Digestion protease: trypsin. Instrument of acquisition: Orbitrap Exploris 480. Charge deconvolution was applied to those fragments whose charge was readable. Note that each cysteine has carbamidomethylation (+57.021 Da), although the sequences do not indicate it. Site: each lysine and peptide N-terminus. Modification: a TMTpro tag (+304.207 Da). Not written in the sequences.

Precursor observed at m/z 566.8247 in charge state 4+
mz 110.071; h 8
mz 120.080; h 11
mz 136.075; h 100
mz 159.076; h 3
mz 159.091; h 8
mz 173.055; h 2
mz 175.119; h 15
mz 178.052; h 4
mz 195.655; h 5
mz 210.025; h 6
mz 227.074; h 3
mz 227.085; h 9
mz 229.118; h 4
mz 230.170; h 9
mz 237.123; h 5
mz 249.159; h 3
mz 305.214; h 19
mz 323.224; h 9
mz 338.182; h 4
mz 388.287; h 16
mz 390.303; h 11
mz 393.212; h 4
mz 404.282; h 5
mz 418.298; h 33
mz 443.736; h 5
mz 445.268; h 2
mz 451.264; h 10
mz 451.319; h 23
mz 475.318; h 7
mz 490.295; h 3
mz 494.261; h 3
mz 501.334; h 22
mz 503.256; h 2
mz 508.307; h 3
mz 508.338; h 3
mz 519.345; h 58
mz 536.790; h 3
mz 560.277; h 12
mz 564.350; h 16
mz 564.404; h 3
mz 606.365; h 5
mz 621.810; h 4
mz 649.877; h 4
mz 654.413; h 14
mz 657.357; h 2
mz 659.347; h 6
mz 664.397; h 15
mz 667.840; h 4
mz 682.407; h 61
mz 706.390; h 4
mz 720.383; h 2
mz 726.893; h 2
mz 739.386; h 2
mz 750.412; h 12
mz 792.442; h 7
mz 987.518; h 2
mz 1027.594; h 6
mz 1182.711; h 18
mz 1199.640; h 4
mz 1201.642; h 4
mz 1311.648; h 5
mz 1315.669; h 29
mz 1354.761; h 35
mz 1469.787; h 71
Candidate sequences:
1) ITYIDGDKGELLYR (prob. 0.99)
PTMs: only the fixed ones
Chemical formula: C91[13C]14H168N20[15N]4O30
Mass error: -0.5 ppm
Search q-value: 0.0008
Neutral mass: 2263.270 Da
Residues whose order the peaks leave open: G6-D7, G9-E10
Identified fragments:
136.08  imm Y
1469.79  y10
682.41  b3
519.35  b2
1354.76  y9
418.30  b1
501.33  b2-H2O
305.21  tag ion
1182.71  y7
564.35  y4
175.12  y1
664.40  b3-H2O
654.41  a3
750.41  y6
390.30  a1
451.26  y3
338.18  y2
229.12  int. ID
720.38  int. DGDK
173.06  int. DG